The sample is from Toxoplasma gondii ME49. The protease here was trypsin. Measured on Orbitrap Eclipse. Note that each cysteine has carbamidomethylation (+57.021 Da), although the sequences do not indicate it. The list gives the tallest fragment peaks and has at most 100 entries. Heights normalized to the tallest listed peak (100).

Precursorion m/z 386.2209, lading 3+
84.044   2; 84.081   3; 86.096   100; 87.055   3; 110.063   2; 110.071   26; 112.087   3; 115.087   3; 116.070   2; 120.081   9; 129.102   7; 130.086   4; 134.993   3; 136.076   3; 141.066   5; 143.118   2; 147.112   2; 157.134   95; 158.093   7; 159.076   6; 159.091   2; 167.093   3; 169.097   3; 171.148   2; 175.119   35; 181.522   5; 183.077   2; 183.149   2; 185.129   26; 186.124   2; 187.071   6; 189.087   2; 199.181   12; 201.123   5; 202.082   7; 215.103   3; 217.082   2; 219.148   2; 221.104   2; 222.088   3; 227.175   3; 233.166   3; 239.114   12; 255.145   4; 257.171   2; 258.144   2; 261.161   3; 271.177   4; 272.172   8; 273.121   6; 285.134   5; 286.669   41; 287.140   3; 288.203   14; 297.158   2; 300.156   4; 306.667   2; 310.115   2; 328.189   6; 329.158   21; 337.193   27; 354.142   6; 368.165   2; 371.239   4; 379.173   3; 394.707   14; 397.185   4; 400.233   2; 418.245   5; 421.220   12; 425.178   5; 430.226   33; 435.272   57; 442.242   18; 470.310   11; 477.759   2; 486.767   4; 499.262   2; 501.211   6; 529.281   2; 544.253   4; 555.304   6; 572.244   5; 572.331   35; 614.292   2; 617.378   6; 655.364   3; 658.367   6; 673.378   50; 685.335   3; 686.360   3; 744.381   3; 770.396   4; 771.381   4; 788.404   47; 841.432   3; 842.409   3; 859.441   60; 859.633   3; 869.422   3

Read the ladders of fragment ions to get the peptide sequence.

Precursor m/z 386.2209 at 3+ works out to 1155.641 Da neutral mass.

y series, read from the C-terminus, beginning at water plus a proton (19.018):
y1 175.119: +156.101 = R
y2 288.203: +113.084 = L/I
y3 435.272: +147.069 = F
y4 572.331: +137.059 = H
y5 673.378: +101.047 = T
y6 788.404: +115.026 = D
y7 859.441: +71.037 = A
MH+ minus the last y ion: 297.21 = an unresolved gap

Combined: [297.21]ADTHFLR. These steps give only the mass of each gap. Mass does not tell L from I, so L stands for either.

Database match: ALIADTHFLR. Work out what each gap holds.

The gap of 297.21 is ALI, calculated 297.205.
The peptide's calculated mass is 1155.640 Da.

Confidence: confident, 99%
Assignments:
mz,ion
86.10,imm. L/I
110.07,imm. H
112.09,imm. R-NH3
120.08,imm. F
157.13,a2+
158.09,y1-NH3+
159.08,int(AD-CO)
175.12,y1+
185.13,b2+
187.07,int(AD)
189.09,int(DT-CO)
199.18,int(LI-CO)
217.08,int(DT)
221.10,int(TH-H2O)
227.18,int(LI)
233.17,int(FL-CO)
239.11,int(TH)
261.16,int(FL)
271.18,y2-NH3+
285.13,int(HF)
286.67,y4++
288.20,y2+
300.16,int(IAD)
328.19,y5-H2O++
337.19,y5++
354.14,int(DTH)
394.71,y6++
418.25,y3-NH3+
421.22,y7-H2O++
425.18,int(ADTH)
430.23,y7++
435.27,y3+
477.76,y8-H2O++
486.77,y8++
501.21,int(DTHF)
555.30,y4-NH3+
572.33,y4+
655.36,y5-H2O+
673.38,y5+
770.40,y6-H2O+
771.38,y6-NH3+
788.40,y6+
841.43,y7-H2O+
842.41,y7-NH3+
859.44,y7+